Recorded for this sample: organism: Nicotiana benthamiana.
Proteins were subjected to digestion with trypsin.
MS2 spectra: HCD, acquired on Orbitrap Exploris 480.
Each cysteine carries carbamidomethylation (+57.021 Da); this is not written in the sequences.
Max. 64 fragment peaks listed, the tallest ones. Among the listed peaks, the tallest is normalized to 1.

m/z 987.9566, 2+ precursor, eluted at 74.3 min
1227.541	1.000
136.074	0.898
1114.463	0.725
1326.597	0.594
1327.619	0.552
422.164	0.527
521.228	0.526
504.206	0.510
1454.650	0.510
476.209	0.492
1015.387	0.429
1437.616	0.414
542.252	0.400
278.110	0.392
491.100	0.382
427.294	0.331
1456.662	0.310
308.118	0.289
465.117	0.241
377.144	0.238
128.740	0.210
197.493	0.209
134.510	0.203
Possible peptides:
1. SGYNVQVIVDDNEHEEK [fairly confident]
Mods: none
Monoisotopic mass: 1973.8967 Da
Explained intensity: 69%
Bonds covered: 8 of 16
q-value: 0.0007
Neutral mass: 1973.899 Da
Matched peaks: 136.074 Imm-Y, 278.110 YN internal, 308.118 b3+, 422.164 b4+, 504.206 b5-NH3+, 521.228 b5+, 542.252 y4+, 1015.387 y8+, 1114.463 y9+, 1227.541 y10+, 1326.597 y11+, 1437.616 y12-NH3+, 1454.650 y12+